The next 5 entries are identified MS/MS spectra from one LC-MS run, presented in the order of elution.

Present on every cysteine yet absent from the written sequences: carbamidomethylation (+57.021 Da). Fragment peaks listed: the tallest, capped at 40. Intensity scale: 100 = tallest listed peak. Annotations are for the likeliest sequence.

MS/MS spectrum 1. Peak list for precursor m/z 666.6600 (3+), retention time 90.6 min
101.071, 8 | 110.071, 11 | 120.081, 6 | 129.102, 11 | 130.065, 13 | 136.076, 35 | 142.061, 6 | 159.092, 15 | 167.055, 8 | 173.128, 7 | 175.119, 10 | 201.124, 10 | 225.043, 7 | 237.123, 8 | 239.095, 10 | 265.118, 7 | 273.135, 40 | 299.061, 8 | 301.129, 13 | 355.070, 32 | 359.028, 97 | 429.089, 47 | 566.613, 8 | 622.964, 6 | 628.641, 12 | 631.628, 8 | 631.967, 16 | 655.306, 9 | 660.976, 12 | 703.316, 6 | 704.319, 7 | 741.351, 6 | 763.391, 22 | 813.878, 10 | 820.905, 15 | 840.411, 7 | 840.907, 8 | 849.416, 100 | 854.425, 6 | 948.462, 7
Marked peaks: y1 +R (175.12); y12++ (763.39); y13++ +N[Deamidated] (820.91); y14++ +G (849.42); y14+++ (566.61); y15+++ +W (628.64); b2 +NW (301.13); y14-H2O++ (840.41); y14-NH3++ (840.91); a2 (273.14); parent-NH3+++ (660.98); internal TY-CO (237.12); internal TY (265.12); Imm-Y (136.08); Imm-W (159.09)
Possible sequences:
1. NWGN[Deamidated]GKRPNLETYYER [strong]
Modifications: deamidation on N4; Molecular formula: C88H128N26O28; Error: +9.5 ppm

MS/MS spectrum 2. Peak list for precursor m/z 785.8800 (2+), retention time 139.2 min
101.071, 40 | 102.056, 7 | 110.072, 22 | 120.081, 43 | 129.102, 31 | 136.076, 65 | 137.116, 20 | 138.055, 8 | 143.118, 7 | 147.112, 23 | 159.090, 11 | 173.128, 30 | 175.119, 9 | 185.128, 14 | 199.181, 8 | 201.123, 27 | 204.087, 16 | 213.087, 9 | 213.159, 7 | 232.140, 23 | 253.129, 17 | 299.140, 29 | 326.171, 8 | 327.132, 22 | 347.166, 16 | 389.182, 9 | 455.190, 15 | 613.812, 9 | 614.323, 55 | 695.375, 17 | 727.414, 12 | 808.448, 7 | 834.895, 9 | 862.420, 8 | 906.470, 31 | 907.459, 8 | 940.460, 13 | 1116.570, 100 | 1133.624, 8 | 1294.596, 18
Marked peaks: y1 +R (175.12); y2 +G (232.14); y3 +N[Deamidated] (347.17); y6 +PAV (614.32); y7 +I (727.41); y10 +PYE (1116.57); b2 +YY (327.13); b3 +Q (455.19); y11-H2O++ (613.81); a2 (299.14); internal YQP (389.18); Imm-Q (101.07); Imm-E (102.06); Imm-Y (136.08)
Possible sequences:
1. YYQPYEIPAVN[Deamidated]GR [very strong]
Modifications: deamidation on N11; Molecular formula: C73H103N17O22; Error: -0.6 ppm

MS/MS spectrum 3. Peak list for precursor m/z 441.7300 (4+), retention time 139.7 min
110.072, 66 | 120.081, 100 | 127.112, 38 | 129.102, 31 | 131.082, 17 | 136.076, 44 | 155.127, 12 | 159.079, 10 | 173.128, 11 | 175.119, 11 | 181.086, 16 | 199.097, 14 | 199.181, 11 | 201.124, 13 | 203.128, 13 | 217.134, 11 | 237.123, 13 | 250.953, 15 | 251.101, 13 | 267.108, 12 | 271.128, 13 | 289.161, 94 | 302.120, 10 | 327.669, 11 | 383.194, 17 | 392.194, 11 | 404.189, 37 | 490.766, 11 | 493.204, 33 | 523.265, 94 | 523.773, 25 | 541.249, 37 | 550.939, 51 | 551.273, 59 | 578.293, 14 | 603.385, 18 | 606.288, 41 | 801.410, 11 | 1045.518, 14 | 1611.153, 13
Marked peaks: y1 +R (175.12); y2 +N (289.16); y3 +N[Deamidated] (404.19); y4 +H (541.25); y4++ (271.13); y4+++ (181.09); y5++ +L (327.67); y8 +PFF (1045.52); y8++ (523.27); y13+++ (550.94); b5 (606.29); a5 (578.29); internal EH (267.11); internal PFF (392.19); internal PEEH (493.20); Imm-H (110.07); Imm-F (120.08); y13+++ isotope (551.27)
Possible sequences:
1. LPEEHIPFFLHN[Deamidated]NR [strong]
Modifications: deamidation on N12; Molecular formula: C82H118N22O22; Error: +6.7 ppm

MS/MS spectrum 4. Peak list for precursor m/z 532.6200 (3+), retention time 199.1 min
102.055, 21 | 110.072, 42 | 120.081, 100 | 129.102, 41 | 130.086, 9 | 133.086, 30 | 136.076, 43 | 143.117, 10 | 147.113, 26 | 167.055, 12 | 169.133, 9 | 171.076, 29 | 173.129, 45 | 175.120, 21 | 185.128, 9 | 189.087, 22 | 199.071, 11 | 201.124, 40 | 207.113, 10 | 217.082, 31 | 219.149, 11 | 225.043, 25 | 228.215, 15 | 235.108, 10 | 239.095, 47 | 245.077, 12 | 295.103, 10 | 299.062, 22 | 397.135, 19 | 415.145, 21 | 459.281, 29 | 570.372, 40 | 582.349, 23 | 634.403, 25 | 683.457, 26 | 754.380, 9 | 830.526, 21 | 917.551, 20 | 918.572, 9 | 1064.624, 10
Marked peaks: y1 +R (175.12); y5 (570.37); y6 +L (683.46); y7 +F (830.53); y8 +S (917.55); y8++ (459.28); y9 +F (1064.62); y10++ +V (582.35); b2 +ES (217.08); b2-H2O (199.07); b4-H2O (415.15); a1 (102.06); a2 (189.09); internal TV-CO (173.13); internal TV (201.12); internal FS-CO (207.11); internal FS (235.11); Imm-F (120.08)
Possible sequences:
1. ESN[Deamidated]TVFSFLGLKPR [very strong]
Modifications: deamidation on N3; Molecular formula: C73H114N18O22; Error: +1.7 ppm

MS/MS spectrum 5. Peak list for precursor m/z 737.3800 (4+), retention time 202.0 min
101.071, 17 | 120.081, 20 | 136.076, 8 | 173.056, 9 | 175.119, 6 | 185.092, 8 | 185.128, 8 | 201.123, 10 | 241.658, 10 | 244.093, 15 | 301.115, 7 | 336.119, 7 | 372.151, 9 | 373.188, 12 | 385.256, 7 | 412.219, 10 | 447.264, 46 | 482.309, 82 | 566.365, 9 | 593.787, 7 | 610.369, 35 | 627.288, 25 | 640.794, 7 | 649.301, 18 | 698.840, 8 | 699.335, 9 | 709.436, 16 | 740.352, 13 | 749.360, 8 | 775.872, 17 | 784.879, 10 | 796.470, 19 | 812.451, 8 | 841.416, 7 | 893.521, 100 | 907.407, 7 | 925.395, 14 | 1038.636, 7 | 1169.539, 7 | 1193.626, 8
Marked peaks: y1 +R (175.12); y3 +PL (385.26); y4 +P (482.31); y4++ (241.66); y5 +Q (610.37); y6 +V (709.44); y7 +S (796.47); y8 +P (893.52); y8++ (447.26); y11 +GDQ (1193.63); b6 (627.29); b11 (1169.54); b12++ +Q (649.30); b13++ +V (698.84); b14++ +T (749.36); b15++ +A (784.88); b16++ +L (841.42); b9-H2O (907.41); b12-NH3++ (640.79); b14-H2O++ (740.35); b15-H2O++ (775.87); internal GD (173.06); internal SP (185.09); internal AL (185.13); internal VT (201.12); internal DQ (244.09); internal GDQ (301.12); internal AGDQ (372.15); internal PFQ (373.19); internal QPSV (412.22); Imm-Q (101.07); Imm-F (120.08)
Possible sequences:
1. FGGEHVPNSPFQVTALAGDQPSVQPPLR with an M+1 precursor [strong]
Modifications: none; Molecular formula: C132H201N37O40

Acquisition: The sample was obtained from Homo sapiens. The peptides result from digestion with trypsin. Method used for fragmentation: HCD.